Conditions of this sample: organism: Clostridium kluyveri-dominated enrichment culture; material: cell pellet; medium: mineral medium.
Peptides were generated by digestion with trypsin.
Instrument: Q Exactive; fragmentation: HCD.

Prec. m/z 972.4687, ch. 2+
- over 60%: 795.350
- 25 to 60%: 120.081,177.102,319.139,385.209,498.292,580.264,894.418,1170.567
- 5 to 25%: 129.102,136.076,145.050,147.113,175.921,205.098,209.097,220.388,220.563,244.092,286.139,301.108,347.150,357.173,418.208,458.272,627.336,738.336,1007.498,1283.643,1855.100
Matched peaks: 147.11 -> y1 +K, 580.26 -> y4 +C(cam)C(cam)L, 738.34 -> y6 +GT, 795.35 -> y7 +G, 894.42 -> y8 +V, 1007.50 -> y9 +L, 1170.57 -> y10 +Y, 1283.64 -> y11 +I, 205.10 -> b2 +GF, 319.14 -> b3 +N, 418.21 -> b4 +V, 129.10 -> y1-H2O, 177.10 -> a2, 244.09 -> int NE, 120.08 -> immonium F, 136.08 -> immonium Y
Best candidate: GFNVNEIYLVGGTC(cam)C(cam)LK (confidence 99%)
Modified residues: carbamidomethylation on C14 and carbamidomethylation on C15
Molecular formula: C85H134N22O26S2
Mass error: -2.7 ppm
Cleavages seen: 11 of 16
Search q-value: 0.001
Neutral mass: 1942.923 Da
Order not shown by the fragments: G1-F2, N5-E6, G12-T13, C14-L16